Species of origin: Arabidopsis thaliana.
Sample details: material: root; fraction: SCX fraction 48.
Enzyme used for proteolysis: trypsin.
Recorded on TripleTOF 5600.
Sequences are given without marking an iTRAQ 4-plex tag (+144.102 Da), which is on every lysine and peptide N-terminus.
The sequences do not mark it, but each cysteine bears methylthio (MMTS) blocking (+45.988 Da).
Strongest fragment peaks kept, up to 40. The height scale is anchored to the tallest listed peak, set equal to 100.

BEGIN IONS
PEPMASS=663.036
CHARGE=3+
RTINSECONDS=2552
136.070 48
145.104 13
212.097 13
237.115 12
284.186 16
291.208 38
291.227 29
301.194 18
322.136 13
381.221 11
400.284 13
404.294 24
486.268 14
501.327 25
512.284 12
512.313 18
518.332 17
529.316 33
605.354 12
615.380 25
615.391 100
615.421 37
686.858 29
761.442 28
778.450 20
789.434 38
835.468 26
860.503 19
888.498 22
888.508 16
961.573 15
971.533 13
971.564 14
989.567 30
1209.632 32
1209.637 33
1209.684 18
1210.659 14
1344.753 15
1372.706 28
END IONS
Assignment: RVEPYVTYGYPNLK (secure)
PTMs: only the fixed ones | Calculated mass: 1986.0818 Da | Cleavages seen: 10 of 13 | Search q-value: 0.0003 | Measured neutral mass: 1986.086 Da | Residues the ladder does not order: R1-V2, P4-Y5, L13-K14
Assignments: 322.136 is int. TYG, 381.221 is y5-NH3^2, 400.284 is b2, 404.294 is y2, 486.268 is b7-H2O^2, 501.327 is a3, 518.332 is y3, 529.316 is b3, 615.391 is y4, 686.858 is b10^2, 761.442 is y5-NH3, 778.450 is y5, 789.434 is b5, 835.468 is y6, 860.503 is a6, 888.508 is b6, 971.533 is b7-H2O, 989.567 is b7, 1209.637 is b9, 1372.706 is b10